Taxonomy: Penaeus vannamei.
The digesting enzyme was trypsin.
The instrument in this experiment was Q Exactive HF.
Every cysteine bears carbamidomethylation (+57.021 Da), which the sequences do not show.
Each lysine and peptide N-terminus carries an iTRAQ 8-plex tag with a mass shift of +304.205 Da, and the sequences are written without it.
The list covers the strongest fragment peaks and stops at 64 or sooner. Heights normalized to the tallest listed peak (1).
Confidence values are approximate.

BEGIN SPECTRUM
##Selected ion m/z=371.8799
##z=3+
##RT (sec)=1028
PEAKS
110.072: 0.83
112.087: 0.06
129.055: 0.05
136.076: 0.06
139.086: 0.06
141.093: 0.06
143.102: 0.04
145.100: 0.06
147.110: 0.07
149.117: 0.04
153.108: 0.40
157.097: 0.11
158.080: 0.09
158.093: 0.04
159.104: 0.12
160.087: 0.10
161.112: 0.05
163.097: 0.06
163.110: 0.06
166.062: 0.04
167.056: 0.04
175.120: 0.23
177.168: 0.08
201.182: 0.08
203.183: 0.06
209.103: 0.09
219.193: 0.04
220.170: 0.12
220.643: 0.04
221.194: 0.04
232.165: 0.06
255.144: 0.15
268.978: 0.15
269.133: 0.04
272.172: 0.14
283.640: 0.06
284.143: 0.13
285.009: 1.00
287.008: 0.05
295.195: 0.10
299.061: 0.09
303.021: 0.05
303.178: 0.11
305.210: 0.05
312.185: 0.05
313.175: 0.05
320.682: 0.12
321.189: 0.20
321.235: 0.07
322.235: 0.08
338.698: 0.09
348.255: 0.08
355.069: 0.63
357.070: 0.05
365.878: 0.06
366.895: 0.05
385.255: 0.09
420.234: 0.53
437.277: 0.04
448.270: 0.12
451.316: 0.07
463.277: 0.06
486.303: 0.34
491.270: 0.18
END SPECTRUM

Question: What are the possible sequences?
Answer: DAHTLPR
P(correct): 99%
Other candidates: none in contention

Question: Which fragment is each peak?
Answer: {"110.072": "Imm-H", "112.087": "Imm-R-NH3", "158.093": "y1-NH3", "175.120": "y1", "255.144": "y2-NH3", "272.172": "y2", "303.178": "y5-H2O++", "312.185": "y5++", "338.698": "y6-H2O++", "365.878": "precursor-H2O+++", "385.255": "y3", "463.277": "a2", "486.303": "y4"}

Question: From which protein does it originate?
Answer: Chitin-binding type-2 domain-containing protein (C7M84_011140, A0A3R7M1R6), residues 72 to 78.